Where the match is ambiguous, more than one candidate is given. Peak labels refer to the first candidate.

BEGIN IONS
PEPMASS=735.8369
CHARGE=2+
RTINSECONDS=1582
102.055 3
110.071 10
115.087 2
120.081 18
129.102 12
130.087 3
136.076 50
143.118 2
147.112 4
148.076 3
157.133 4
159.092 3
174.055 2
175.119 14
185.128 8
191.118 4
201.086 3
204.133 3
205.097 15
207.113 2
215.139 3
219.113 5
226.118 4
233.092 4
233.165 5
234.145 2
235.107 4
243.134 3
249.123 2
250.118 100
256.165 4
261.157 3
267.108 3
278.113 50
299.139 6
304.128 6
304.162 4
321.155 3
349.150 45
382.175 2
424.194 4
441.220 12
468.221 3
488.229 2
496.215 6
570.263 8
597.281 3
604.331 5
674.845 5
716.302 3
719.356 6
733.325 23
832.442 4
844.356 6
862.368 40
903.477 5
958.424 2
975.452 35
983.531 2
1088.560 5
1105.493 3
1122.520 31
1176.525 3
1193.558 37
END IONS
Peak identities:
| m/z | ion |
|---|---|
| 250.118 | a2 |
| 278.113 | b2 |
| 136.076 | imm. Y |
| 349.150 | b3 |
| 862.368 | y6 |
| 1193.558 | y9 |
| 975.452 | y7 |
| 1122.520 | y8 |
| 733.325 | y5 |
| 120.081 | imm. F |
| 175.119 | y1 |
| 441.220 | y3 |
| 110.071 | imm. H |
| 570.263 | y4 |
| 844.356 | y6-H2O |
| 496.215 | b4 |
| 233.165 | int FI-CO |
| 219.113 | int AF |
| 424.194 | y3-NH3 |
| 304.162 | y2 |
| 191.118 | int AF-CO |
| 235.107 | int YA |
| 468.221 | a4 |
| 267.108 | int EH |
| 261.157 | int FI |
| 597.281 | y9^2 |
| 1176.525 | y9-NH3 |
| 215.139 | int IE-CO |
| 1105.493 | y8-NH3 |
| 243.134 | int IE |
| 102.055 | imm. E |
| 321.155 | a3 |
| 716.302 | y5-NH3 |
| 488.229 | y7^2 |
| 958.424 | y7-NH3 |
| 207.113 | int YA-CO |
| 382.175 | int YAF |
Peptide call: [+57.0215]-GYAFIEYEHER
Match confidence: favoured

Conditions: Sample species: Homo sapiens. Experimental condition: strain: HEK293T; material: cells; treatment: paclitaxel (mitotic arrest); time: mitosis; medium: DMEM with 10% fetal bovine serum; extract: anti-FLAG immunoprecipitation, in-gel digest. Enzyme used for proteolysis: trypsin. Mass spectrometer Q Exactive HF, fragmentation HCD.